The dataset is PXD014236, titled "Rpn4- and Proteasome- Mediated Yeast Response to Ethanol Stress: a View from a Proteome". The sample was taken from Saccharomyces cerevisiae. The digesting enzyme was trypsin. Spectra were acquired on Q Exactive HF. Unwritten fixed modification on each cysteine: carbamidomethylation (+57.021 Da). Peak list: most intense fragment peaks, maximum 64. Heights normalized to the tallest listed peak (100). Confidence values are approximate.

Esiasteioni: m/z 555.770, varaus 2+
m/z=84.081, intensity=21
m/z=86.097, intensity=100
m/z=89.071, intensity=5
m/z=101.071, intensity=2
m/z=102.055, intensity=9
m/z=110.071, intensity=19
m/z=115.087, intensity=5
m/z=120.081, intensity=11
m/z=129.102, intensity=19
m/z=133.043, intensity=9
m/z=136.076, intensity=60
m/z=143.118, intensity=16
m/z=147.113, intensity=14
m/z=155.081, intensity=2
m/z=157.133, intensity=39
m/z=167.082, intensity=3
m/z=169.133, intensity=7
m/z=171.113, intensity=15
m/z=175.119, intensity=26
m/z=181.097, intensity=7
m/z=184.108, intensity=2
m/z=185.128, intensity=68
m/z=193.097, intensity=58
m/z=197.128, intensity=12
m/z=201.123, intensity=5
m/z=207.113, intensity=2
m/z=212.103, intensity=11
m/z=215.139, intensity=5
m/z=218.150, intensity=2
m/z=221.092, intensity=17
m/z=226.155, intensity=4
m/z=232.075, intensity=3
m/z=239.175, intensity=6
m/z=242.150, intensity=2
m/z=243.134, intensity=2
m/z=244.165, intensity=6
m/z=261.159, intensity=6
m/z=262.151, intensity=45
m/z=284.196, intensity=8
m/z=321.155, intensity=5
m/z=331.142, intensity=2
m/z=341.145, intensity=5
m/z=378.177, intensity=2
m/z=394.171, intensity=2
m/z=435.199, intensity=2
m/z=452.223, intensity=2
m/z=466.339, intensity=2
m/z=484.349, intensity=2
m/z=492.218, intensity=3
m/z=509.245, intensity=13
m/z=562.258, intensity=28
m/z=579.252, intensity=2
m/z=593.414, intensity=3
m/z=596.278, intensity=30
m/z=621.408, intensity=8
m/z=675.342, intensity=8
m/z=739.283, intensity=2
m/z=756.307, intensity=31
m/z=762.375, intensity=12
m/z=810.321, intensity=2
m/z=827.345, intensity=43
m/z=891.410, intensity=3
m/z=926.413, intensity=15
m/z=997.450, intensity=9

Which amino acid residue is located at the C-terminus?
Arginine, written R.

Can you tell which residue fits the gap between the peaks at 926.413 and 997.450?
The observed gap, 71.037, agrees with the residue mass of alanine (A), 71.037.

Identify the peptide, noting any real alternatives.
IAVACSGGGYR
ID confidence: secure

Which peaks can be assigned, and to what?
- 86.097: immonium L/I
- 133.043: immonium C(cam)
- 136.076: immonium Y
- 143.118: internal-AV-CO
- 157.133: a2
- 171.113: internal-AV
- 175.119: y1
- 185.128: b2
- 193.097: internal-GY-CO
- 221.092: internal-GY
- 232.075: internal-AC
- 242.150: internal-AVA
- 284.196: b3
- 321.155: y2-NH3
- 331.142: internal-VAC
- 378.177: y3-NH3
- 435.199: y4-NH3
- 452.223: y4
- 492.218: y5-NH3
- 509.245: y5
- 579.252: y6-NH3
- 596.278: y6
- 739.283: y7-NH3
- 756.307: y7
- 810.321: y8-NH3
- 827.345: y8
- 926.413: y9
- 997.450: y10

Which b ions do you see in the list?
b2 and b3.

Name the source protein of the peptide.
Lysophospholipase 1 (PLB1, P39105), residues 99 to 109.

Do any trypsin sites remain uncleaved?
No missed cleavages.

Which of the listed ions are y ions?
y1, y4, y5, y6, y7, y8, y9 and y10.